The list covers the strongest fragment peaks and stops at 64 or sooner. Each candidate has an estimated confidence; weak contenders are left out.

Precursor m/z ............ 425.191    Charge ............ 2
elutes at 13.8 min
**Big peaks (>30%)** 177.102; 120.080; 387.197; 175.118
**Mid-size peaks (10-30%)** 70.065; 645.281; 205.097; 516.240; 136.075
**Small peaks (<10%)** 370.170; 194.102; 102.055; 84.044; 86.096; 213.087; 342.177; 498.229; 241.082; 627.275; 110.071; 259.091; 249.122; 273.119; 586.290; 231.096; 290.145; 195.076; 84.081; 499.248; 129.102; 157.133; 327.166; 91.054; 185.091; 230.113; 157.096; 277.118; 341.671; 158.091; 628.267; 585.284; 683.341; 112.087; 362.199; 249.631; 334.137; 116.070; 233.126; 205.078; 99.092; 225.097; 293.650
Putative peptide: GFEEPDR
P(correct): 0.99
Molecular formula: C36H52N10O14; Calculated monoisotopic mass: 848.3664 Da; Cleavages seen: 5 of 6; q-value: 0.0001; Residues the ladder does not order: G1-F2
What each peak is: 175.118 y1, 290.145 y2, 387.197 y3, 516.240 y4, 645.281 y5, 205.097 b2, 334.137 b3, 158.091 y1-NH3, 273.119 y2-NH3, 370.170 y3-NH3, 498.229 y4-H2O, 627.275 y5-H2O, 177.102 a2, 185.091 int(PD-CO), 213.087 int(PD), 231.096 int(EE-CO), 241.082 int(EE-H2O), 249.122 int(FE-CO), 259.091 int(EE), 277.118 int(FE), 70.065 imm(P), 84.044 imm(E-H2O), 102.055 imm(E), 112.087 imm(R-NH3), 120.080 imm(F)

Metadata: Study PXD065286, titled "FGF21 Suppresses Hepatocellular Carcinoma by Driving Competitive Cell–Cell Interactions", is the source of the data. Species: Canis lupus familiaris. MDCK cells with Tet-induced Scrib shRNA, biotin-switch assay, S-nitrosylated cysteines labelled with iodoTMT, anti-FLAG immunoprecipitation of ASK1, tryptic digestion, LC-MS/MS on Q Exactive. Experimental condition: strain: MDCK; material: cells; genotype: FLAG-tagged ASK1 stable expression with tetracycline-inducible Scrib shRNA; extract: biotin switch, anti-FLAG immunoprecipitation of ASK1, trypsin digest. Enzyme used for proteolysis: trypsin. Measurements were performed with Q Exactive as the instrument.